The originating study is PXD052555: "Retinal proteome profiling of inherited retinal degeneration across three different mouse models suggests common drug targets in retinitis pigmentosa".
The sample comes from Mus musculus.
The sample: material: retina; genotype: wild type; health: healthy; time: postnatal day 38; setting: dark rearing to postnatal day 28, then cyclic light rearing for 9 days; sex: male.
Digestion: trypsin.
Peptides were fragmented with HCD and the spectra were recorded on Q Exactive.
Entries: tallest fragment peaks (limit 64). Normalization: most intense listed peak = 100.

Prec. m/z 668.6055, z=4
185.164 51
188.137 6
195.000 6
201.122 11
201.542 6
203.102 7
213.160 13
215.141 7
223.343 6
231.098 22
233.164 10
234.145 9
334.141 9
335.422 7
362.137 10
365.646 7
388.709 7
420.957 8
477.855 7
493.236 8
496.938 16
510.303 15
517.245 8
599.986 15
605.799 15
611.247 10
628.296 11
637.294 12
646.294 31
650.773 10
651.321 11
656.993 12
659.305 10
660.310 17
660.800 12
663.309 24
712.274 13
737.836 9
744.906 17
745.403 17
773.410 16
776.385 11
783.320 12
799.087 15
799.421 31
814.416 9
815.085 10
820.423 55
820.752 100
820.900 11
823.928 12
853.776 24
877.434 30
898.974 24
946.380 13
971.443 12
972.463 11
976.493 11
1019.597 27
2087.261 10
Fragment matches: 234.145 y2 +SK, 1019.597 y10, 510.303 y10²⁺, 744.906 y15²⁺, 496.938 y15³⁺, 773.410 y16²⁺ +G, 823.928 y17²⁺ +T, 820.423 y25³⁺, 213.160 b2 +IV, 185.164 a2, 745.403 y15²⁺ 13C, 820.752 y25³⁺ 13C
Rank 1: IVAERPGTNSTGPGPM(+15.99)APPRAPGPLSK
Confidence: 0.60
Other possibilities: nothing close
Observed mass: 2670.393 Da
Another precursor seems to contribute: TEMVTISDASQR/2 at m/z 669.33, with 231.098 b2, 362.137 b3, 663.309 y6, 776.385 y7, 877.434 y8